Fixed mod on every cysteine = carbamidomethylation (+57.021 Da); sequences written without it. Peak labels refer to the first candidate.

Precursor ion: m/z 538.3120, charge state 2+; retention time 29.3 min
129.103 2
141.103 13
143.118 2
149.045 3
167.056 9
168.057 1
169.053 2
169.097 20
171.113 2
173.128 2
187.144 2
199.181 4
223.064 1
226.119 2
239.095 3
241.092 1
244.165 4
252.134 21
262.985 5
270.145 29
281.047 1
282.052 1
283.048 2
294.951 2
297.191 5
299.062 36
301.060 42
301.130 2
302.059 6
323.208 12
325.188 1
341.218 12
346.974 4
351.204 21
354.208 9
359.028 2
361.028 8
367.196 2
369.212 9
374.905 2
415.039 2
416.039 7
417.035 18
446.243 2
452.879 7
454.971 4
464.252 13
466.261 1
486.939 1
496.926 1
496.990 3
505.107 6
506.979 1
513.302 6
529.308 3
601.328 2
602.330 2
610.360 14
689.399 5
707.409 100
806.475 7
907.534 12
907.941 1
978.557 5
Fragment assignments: 244.165 [y2], 513.302 [y5], 610.360 [y6], 707.409 [y7], 354.208 [y7^2+], 806.475 [y8], 907.534 [y9], 978.557 [y10], 169.097 [b2], 270.145 [b3], 369.212 [b4], 466.261 [b5], 129.103 [y1-H2O], 297.191 [y3-H2O], 689.399 [y7-H2O], 252.134 [b3-H2O], 351.204 [b4-H2O], 141.103 [a2], 341.218 [a4], 529.308 [p-H2O^2+], 367.196 [int. PPTA], 464.252 [int. PPPTA]
Call: PATVPPPTAPK
Probability: 99%
Modifications: none
Elemental formula: C50H82N12O14
Precursor mass error: +2.0 ppm
Share of listed intensity explained: 59%
Protein: Protein Largen (PRR16, Q569H4)
Protein positions: 280-290
Species: Homo sapiens
Neutral mass: 1074.609 Da
Order not shown by the fragments: P7-A9, P10-K11

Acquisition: Source organism: Homo sapiens. Digestion: trypsin. Fragmentation type: HCD.